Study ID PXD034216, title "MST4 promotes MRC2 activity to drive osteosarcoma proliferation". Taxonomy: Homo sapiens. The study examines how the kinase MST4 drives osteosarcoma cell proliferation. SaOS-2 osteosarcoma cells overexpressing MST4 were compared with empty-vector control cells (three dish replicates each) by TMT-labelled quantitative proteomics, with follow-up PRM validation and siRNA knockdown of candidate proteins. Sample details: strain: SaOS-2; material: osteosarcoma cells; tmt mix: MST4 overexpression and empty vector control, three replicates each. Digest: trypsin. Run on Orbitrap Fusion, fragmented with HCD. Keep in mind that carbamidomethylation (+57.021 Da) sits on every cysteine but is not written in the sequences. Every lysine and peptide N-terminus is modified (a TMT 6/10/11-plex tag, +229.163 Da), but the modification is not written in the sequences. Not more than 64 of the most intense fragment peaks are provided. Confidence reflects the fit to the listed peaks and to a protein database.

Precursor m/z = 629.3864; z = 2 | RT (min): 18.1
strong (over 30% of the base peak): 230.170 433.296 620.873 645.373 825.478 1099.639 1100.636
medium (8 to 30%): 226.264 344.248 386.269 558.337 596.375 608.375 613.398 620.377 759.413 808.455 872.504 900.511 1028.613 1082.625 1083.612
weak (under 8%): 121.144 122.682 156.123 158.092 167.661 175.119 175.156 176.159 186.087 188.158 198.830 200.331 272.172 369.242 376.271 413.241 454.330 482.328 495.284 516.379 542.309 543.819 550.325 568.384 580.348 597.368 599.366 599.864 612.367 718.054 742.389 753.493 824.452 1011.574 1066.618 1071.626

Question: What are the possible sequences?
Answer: RLNPDGK (0.95)

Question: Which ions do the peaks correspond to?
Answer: {"whole tag": 230.170, "y1": 376.271, "b1": 386.269, "b5 2+": 413.241, "y2": 433.296, "b2-NH3": 482.328, "b3-NH3": 596.375, "b3": 613.398, "precursor-H2O 2+": 620.377, "precursor-NH3 2+": 620.873, "y4": 645.373, "y5-NH3": 742.389, "y5": 759.413, "b5-NH3": 808.455, "b5": 825.478, "y6": 872.504}